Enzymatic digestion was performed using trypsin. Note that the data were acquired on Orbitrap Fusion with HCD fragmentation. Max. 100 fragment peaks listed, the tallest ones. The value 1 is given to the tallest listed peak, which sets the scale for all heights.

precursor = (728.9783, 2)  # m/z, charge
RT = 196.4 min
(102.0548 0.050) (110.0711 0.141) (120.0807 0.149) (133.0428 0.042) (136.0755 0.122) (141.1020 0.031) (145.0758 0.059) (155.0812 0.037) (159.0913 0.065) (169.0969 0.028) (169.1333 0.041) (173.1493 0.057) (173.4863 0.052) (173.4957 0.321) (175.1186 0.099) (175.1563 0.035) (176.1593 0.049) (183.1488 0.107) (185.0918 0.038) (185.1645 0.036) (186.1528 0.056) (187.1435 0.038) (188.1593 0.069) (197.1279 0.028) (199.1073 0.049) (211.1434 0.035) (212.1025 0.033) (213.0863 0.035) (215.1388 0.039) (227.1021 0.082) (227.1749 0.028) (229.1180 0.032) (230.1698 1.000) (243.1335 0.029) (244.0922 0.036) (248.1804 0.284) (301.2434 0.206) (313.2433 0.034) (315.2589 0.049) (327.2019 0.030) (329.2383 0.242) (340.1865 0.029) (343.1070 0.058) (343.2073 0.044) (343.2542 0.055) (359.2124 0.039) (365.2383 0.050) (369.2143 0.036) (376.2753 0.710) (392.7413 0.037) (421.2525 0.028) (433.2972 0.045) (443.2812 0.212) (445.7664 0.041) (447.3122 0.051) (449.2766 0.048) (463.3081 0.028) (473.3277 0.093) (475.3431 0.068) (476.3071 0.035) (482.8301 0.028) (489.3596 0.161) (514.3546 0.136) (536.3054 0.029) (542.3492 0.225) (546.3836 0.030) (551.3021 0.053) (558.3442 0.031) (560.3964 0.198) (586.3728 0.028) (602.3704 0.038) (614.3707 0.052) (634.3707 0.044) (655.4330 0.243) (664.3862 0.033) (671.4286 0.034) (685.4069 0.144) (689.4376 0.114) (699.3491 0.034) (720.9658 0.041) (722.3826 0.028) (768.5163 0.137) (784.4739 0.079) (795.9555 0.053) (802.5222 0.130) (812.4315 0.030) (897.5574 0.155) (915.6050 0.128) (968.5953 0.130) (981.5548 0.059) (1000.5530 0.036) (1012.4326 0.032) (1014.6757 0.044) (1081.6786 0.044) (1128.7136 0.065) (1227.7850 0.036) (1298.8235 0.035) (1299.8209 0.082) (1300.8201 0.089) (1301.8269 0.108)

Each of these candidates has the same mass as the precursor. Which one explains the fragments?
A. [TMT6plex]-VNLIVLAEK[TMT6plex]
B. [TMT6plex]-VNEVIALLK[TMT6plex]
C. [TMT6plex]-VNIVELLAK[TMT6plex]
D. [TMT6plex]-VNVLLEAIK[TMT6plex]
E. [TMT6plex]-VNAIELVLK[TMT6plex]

It is D, [TMT6plex]-VNVLLEAIK[TMT6plex].

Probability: 0.99
Fragment ions: 376.2753 [y1], 489.3596 [y2], 560.3964 [y3], 689.4376 [y4], 802.5222 [y5], 915.6050 [y6], 1014.6757 [y7], 1128.7136 [y8], 329.2383 [b1], 443.2812 [b2], 542.3492 [b3], 655.4330 [b4], 768.5163 [b5], 897.5574 [b6], 968.5953 [b7], 1081.6786 [b8], 671.4286 [y4-H2O], 301.2434 [a1], 514.3546 [a3], 327.2019 [internal-NVL], 102.0548 [immonium E], 230.1698 [tag ion]